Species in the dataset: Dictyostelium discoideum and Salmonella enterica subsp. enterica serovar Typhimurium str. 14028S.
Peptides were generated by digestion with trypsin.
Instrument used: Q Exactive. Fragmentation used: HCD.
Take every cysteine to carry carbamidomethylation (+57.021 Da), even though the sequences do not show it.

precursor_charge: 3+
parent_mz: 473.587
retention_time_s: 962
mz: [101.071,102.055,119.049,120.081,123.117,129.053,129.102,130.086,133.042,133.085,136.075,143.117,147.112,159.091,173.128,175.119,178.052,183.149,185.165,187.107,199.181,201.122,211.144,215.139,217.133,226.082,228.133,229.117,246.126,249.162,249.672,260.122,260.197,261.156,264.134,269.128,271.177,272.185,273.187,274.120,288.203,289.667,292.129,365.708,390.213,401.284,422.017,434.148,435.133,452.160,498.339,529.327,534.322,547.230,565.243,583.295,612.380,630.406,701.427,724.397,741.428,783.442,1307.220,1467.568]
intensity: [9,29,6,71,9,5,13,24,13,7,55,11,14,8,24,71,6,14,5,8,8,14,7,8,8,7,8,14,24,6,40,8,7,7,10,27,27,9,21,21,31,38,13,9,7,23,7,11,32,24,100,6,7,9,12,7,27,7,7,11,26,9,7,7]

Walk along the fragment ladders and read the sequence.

The precursor at m/z 473.587, charge 3+, has a neutral mass of 1417.739 Da.

We read the y series from the C-terminus, starting from water plus a proton (19.018):
y1 175.119: +156.101 = R
y2 288.203: +113.084 = L/I
y3 401.284: +113.081 = L/I
y4 498.339: +97.055 = P
y5 612.380: +114.041 = N
y6 741.428: +129.048 = E
From the end of the y ladder to the whole peptide (MH+): 677.32 = residues left unassigned

Here is the b series, read from the N-terminus and starting from a proton (1.007):
b2 292.129: +291.122 = possibly Q + Y (order not shown)
b3 452.160: +160.031 = C(+57.02)
b4 565.243: +113.083 = L/I

b 565.243 plus y 741.428 differs from the neutral mass plus two protons by 113.08 = L/I

From these steps alone: [gap 291.122]CLLENPLLR. Mass does not tell L from I, so L stands for either.

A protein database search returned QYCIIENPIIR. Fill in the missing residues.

291.122 Da is QY, whose residues add up to 291.122.
Whole peptide: calculated 1417.739 Da, measured 1417.739.

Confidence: 99%
Peaks accounted for:
mz,ion
101.071,a1
102.055,imm. E
133.042,imm. C(cam)
136.075,imm. Y
175.119,y1
183.149,int PI-CO
211.144,int PI
249.672,y4^2
264.134,a2
271.177,y2-NH3
274.120,b2-H2O
288.203,y2
292.129,b2
401.284,y3
434.148,b3-H2O
435.133,b3-NH3
452.160,b3
498.339,y4
547.230,b4-H2O
565.243,b4
612.380,y5
724.397,y6-NH3
741.428,y6